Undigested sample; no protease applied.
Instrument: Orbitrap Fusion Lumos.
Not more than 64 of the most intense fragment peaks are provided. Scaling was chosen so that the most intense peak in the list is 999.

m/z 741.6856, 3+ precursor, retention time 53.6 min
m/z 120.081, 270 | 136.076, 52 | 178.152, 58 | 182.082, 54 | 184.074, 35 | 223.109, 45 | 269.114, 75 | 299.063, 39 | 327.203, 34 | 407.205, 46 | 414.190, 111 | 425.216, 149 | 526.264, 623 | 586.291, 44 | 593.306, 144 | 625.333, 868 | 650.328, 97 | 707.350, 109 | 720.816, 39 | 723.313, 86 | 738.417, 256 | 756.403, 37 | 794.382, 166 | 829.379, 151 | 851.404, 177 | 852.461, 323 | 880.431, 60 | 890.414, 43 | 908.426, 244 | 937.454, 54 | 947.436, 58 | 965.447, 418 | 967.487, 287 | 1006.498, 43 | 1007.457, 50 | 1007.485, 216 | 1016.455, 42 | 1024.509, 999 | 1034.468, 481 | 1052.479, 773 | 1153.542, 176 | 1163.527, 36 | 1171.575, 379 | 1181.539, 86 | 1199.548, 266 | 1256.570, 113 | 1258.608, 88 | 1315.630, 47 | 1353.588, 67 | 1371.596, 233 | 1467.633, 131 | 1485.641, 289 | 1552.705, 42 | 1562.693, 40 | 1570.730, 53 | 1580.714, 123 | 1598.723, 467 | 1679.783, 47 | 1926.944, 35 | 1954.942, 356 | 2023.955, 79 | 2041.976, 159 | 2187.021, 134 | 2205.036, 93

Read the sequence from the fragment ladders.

The precursor at m/z 741.6856, charge 3+, has a neutral mass of 2222.035 Da.

In the y series, reading runs from the C-terminus and begins at water plus a proton (19.018):
y1 182.082: +163.064 = Y
y2 269.114: +87.032 = S
y3 425.216: +156.102 = R
y4 526.264: +101.048 = T
y5 625.333: +99.069 = V
y6 738.417: +113.084 = L/I
y7 852.461: +114.044 = N
y8 967.487: +115.026 = D
y9 1024.509: +57.022 = G
y10 1171.575: +147.066 = F
y11 1258.608: +87.033 = S
y12 1315.630: +57.022 = G
Last y -> MH+ (whole peptide): 907.41 = a gap, left open

We read the b series from the N-terminus, starting from a proton (1.007):
b? 407.205: +406.198 = a gap, left open
b? 593.306: +186.101 = perhaps S + V (order unknown)
b? 650.328: +57.022 = G
b? 707.350: +57.022 = G
b? 794.382: +87.032 = S
b? 851.404: +57.022 = G
b? 908.426: +57.022 = G
b? 965.447: +57.021 = G
b? 1052.479: +87.032 = S
b? 1199.548: +147.069 = F
b? 1256.570: +57.022 = G
b? 1371.596: +115.026 = D
b? 1485.641: +114.045 = N
b? 1598.723: +113.082 = L/I
b? 1954.942: +356.219 = a gap, left open
b? 2041.976: +87.034 = S
From the last b ion to the whole peptide (MH+ - H2O): 163.06 = Y

Partial sequence: [406.198 Da][186.101 Da]GGSGGGSFGDNLVTRSY. L = Leu or Ile.

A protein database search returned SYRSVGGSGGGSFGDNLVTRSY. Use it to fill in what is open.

406.198 Da is SYR, whose residues add up to 406.196.
186.101 Da is SV, whose residues add up to 186.100.
Calculated mass 2222.035 Da; observed 2222.035 Da.

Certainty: 0.99
Fragment annotation: 182.082 = y1; 269.114 = y2; 425.216 = y3; 526.264 = y4; 625.333 = y5; 738.417 = y6; 852.461 = y7; 967.487 = y8; 1024.509 = y9; 1171.575 = y10; 586.291 = y10^2; 1258.608 = y11; 1315.630 = y12; 407.205 = b3; 593.306 = b5; 650.328 = b6; 707.350 = b7; 794.382 = b8; 851.404 = b9; 908.426 = b10; 965.447 = b11; 1052.479 = b12; 1199.548 = b13; 1256.570 = b14; 1371.596 = b15; 1485.641 = b16; 1598.723 = b17; 1954.942 = b20; 2041.976 = b21; 1006.498 = y9-18; 1007.485 = y9-17; 890.414 = b10-18; 947.436 = b11-18; 1034.468 = b12-18; 1181.539 = b13-18; 1353.588 = b15-18; 1467.633 = b16-18; 1580.714 = b17-18; 1679.783 = b18-18; 2023.955 = b21-18; 223.109 = a2; 880.431 = a10; 937.454 = a11; 1570.730 = a17; 1926.944 = a20; 327.203 = int NLV; 120.081 = immonium F; 136.076 = immonium Y